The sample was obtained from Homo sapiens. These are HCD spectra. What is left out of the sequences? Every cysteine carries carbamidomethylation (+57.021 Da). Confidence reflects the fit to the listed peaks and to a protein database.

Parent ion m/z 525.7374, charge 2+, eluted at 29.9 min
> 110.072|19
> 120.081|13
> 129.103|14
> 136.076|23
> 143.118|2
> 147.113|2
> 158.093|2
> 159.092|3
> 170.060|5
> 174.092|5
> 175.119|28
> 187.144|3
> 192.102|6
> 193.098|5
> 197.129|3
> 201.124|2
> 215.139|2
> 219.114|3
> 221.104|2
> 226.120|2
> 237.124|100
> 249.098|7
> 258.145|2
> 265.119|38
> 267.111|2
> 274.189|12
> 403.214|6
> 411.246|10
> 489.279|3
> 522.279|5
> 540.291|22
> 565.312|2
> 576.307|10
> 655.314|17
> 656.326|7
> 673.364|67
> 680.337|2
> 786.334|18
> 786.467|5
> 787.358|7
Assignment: TYMDEHVR
Assignment confidence: near certain
Calculated mass: 1049.4600 Da
Mass error: +0.2 ppm
Share of listed intensity explained: 59%
From protein: Probable tubulin polyglutamylase TTLL9 (TTLL9, Q3SXZ7)
Location: 90-97
Protein's organism: Homo sapiens
Precursor neutral mass: 1049.460 Da
Peak identities: y(1)+ +R 175.119, y(2)+ +V 274.189, y(3)+ +H 411.246, y(4)+ +E 540.291, y(5)+ +D 655.314, b(2)+ +TY 265.119, y(1)-NH3+ 158.093, y(4)-H2O+ 522.279, a(2)+ 237.124, internal EH-H2O 249.098, internal EH 267.111, imm(H) 110.072, imm(Y) 136.076